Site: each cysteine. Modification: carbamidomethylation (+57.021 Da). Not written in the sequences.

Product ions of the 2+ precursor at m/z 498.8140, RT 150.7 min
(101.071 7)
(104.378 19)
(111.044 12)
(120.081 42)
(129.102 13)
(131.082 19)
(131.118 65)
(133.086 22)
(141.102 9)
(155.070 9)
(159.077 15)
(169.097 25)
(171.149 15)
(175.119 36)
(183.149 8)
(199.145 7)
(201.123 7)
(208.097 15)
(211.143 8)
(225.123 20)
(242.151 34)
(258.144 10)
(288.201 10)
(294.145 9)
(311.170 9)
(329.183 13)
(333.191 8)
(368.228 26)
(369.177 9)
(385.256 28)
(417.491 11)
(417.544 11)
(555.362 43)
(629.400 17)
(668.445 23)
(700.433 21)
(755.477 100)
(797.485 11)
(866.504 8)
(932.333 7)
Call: LQSLGLPLR
Certainty: 0.99
Modifications: none; Chemical formula: C45H81N13O12; Mass error: +0.7 ppm; Matched intensity: 50%; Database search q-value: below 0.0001; Protein match: Virulence factors putative positive transcription regulator BvgA (bvgA, P0A4H3); Residues: 69-77; Taxon: Bordetella bronchiseptica; Precursor neutral mass: 995.613 Da
Annotation: 101.071 (Imm-Q), 175.119 (y1+), 183.149 (internal-LP-CO), 201.123 (internal-SL), 211.143 (internal-LP), 225.123 (b2-NH3+), 242.151 (b2+), 258.144 (internal-SLG), 288.201 (y2+), 311.170 (b3-H2O+), 329.183 (b3+), 368.228 (y3-NH3+), 385.256 (y3+), 555.362 (y5+), 668.445 (y6+), 755.477 (y7+), 866.504 (y8-NH3+)

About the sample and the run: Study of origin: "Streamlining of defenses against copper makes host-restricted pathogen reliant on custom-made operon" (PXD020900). This one is from Bordetella bronchiseptica. The protease here was trypsin. Mass spectrometer: Q Exactive.